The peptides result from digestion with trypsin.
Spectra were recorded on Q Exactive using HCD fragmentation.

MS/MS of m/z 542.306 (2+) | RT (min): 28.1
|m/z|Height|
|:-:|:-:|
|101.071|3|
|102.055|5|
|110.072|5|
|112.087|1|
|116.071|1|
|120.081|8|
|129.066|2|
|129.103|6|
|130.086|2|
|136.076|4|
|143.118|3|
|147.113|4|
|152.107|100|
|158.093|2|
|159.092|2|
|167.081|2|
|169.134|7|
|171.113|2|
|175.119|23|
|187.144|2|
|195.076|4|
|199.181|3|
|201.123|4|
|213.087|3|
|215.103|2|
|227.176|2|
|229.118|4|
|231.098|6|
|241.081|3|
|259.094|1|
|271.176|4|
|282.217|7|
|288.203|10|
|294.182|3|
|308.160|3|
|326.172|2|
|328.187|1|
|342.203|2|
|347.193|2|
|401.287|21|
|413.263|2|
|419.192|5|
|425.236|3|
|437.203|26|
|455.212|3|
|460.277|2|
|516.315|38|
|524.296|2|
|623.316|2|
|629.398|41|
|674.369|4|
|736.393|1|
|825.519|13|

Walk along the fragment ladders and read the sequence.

The neutral mass calculated from the precursor m/z 542.306 and charge 2+ is 1082.597 Da.

y series read C-terminus first; origin at water plus a proton (19.018):
y1 175.119: +156.101 = R
y2 288.203: +113.084 = L/I
y3 401.287: +113.084 = L/I
y4 516.315: +115.028 = D
y5 629.398: +113.083 = L/I
y ion 825.519: +196.121 = a gap consistent with P + V
From: last y ion; to: whole peptide (MH+); difference: 258.09 = possibly E + E

Reading from the N-terminal end, the b series starts at a proton (1.007):
b2 259.094: +258.087 = possibly E + E
b ion 455.212: +196.118 = a gap consistent with P + V

Together the steps give {258.087}{196.118}LDLLR, with each open stretch written as its mass. Each L may be isoleucine.

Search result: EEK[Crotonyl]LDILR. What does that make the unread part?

EE weighs 258.085, for the gap of 258.087.
K[Crotonyl] weighs 196.121, for the gap of 196.118.
The peptide's calculated mass is 1082.597 Da.

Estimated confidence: firm
Matched peaks:
- y5, 629.40
- y4, 516.32
- b3-H2O, 437.20
- y1, 175.12
- y3, 401.29
- y6, 825.52
- y2, 288.20
- a2, 231.10
- a1, 102.06
- int LD-CO, 201.12
- int LD, 229.12
- y2-NH3, 271.18
- int K[Crotonyl]LD, 425.24
- int EK[Crotonyl]-H2O, 308.16
- b2-H2O, 241.08
- b3, 455.21
- int IL-CO, 199.18
- y6²⁺, 413.26
- int LDI, 342.20
- y1-NH3, 158.09
- int EK[Crotonyl], 326.17
- int IL, 227.18
- imm. R-NH3, 112.09
- b2, 259.09